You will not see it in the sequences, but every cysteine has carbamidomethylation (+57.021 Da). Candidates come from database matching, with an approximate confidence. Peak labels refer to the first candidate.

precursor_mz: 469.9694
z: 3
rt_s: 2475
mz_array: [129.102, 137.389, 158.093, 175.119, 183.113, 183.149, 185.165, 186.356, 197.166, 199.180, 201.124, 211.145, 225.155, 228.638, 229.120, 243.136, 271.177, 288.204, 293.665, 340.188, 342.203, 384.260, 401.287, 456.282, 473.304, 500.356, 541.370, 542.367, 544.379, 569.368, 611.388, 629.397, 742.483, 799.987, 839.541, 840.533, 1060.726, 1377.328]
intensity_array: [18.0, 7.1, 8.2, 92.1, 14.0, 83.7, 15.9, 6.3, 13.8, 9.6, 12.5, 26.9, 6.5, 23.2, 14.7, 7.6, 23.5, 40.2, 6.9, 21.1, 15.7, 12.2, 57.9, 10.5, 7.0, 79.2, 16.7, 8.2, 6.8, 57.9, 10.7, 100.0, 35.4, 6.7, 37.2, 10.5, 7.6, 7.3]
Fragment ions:
y1-NH3: 158.093
y1: 175.119
int. PL-CO: 183.149
int. LD-CO: 201.124
int. PL: 211.145
int. LD: 229.120
int. LE: 243.136
y2-NH3: 271.177
y2: 288.204
b3-NH3: 340.188
int. LDI: 342.203
y3-NH3: 384.260
y3: 401.287
y4: 500.356
a5: 541.370
b5: 569.368
y5-H2O: 611.388
y5: 629.397
y6: 742.483
y7: 839.541
Candidate: KLDIVPLEVIIR (0.99)
Mods: none; Calculated monoisotopic mass: 1406.8861 Da; Mass error: +0.2 ppm; Share of listed intensity explained: 80%; Backbone bonds with an ion: 7 of 11; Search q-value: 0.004; Measured neutral mass: 1406.886 Da; Order not fixed by the main ion series: K1-V5

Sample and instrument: The protease used was trypsin. These are HCD spectra acquired on Q Exactive HF.